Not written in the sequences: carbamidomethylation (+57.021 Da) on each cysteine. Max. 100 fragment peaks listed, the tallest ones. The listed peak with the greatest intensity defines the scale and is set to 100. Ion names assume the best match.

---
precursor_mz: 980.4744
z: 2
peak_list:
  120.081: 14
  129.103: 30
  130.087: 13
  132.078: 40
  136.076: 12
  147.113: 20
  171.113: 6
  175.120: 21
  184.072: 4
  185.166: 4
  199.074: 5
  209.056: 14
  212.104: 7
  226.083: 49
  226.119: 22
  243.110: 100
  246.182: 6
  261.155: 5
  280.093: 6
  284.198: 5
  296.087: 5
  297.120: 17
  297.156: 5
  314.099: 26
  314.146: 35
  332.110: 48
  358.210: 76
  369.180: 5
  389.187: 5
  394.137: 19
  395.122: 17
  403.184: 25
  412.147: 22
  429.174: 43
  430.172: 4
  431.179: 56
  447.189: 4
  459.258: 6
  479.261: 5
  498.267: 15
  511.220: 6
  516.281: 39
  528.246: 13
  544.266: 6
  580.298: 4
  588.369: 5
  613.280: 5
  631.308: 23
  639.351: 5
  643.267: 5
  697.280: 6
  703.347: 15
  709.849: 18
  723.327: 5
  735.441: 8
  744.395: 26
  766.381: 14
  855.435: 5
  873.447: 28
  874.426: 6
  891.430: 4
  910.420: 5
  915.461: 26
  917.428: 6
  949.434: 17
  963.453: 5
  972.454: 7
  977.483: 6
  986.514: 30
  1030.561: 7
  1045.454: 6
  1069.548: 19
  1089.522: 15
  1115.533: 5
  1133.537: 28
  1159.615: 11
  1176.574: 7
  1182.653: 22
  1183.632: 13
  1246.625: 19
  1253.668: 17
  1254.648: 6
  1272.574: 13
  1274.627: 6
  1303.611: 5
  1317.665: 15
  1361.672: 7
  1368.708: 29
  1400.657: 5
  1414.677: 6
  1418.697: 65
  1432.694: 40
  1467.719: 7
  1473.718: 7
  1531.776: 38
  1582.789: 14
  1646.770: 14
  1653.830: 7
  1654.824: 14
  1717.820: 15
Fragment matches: 129.10 (y1-H2O+); 130.09 (y1-NH3+); 147.11 (y1+); 212.10 (int. PN); 226.08 (b2-NH3+); 243.11 (b2+); 261.16 (y2+); 297.12 (b3-NH3+); 314.15 (b3+); 358.21 (y3+); 412.15 (b4-NH3+); 429.17 (b4+); 447.19 (int. DALM(ox)); 459.26 (y4+); 498.27 (y5-H2O+); 511.22 (b5-NH3+); 516.28 (y5+); 528.25 (b5+); 631.31 (y6+); 643.27 (b6+); 697.28 (b7-NH3+); 744.40 (y7+); 766.38 (y14++); 855.44 (y8-H2O+); 873.45 (y8+); 986.51 (y9+); 1069.55 (y10-CH4SO+); 1115.53 (y10-H2O+); 1133.54 (y10+); 1246.63 (y11+); 1253.67 (y12-CH4SO+); 1317.67 (y12+); 1368.71 (y13-CH4SO+); 1414.68 (y13-H2O+); 1432.69 (y13+); 1531.78 (y14+); 1582.79 (y15-CH4SO+); 1646.77 (y15+); 1653.83 (y16-CH4SO+); 1654.82 (y16-CH4SO+ iso1); 1717.82 (y16+)
What it could be:
1. NQADVDALM(ox)LELDGTPNK - secure
Calculated mass: 1958.9255 Da
Error: +4.4 ppm
Cleavages seen: 16 of 17

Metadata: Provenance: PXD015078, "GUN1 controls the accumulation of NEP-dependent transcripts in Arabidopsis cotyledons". Species sampled: Arabidopsis thaliana. Proteolytic enzyme: trypsin. Acquisition was done on Q Exactive.